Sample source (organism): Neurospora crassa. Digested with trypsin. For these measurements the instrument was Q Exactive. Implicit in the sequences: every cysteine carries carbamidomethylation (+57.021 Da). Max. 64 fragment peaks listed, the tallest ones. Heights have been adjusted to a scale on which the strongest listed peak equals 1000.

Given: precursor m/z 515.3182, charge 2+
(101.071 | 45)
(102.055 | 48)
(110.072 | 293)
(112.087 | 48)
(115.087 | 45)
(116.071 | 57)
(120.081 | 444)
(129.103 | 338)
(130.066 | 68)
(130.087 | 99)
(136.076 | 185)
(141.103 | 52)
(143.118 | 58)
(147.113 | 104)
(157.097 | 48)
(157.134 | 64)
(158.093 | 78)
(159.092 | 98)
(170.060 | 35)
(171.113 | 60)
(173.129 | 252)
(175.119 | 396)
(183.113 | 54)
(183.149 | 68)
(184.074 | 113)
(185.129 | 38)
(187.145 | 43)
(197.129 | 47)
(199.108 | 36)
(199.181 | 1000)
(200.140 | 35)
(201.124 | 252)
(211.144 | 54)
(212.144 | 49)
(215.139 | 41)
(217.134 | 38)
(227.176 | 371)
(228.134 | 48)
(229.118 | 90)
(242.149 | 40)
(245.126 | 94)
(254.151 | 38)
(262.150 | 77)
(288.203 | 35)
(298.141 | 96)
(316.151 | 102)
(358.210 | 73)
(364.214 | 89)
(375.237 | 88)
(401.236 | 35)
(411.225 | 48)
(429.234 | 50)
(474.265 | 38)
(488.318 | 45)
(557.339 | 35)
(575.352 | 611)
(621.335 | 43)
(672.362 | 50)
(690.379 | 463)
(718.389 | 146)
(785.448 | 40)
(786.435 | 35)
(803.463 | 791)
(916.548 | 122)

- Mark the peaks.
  [(175.119, "y(1)"), (262.150, "y(2)"), (375.237, "y(3)"), (488.318, "y(4)"), (575.352, "y(5)"), (690.379, "y(6)"), (803.463, "y(7)"), (916.548, "y(8)"), (227.176, "b(2)"), (158.093, "y(1)-NH3"), (245.126, "y(2)-NH3"), (358.210, "y(3)-NH3"), (557.339, "y(5)-H2O"), (672.362, "y(6)-H2O"), (785.448, "y(7)-H2O"), (786.435, "y(7)-NH3"), (199.181, "a(2)"), (173.129, "internal-SL-CO"), (183.113, "internal-SL-H2O"), (201.124, "internal-SL"), (229.118, "internal-LD"), (298.141, "internal-LDS-H2O"), (316.151, "internal-LDS"), (429.234, "internal-LLDS"), (112.087, "immonium R-NH3")]

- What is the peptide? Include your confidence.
  LLLDSLLSR (confident, 99%)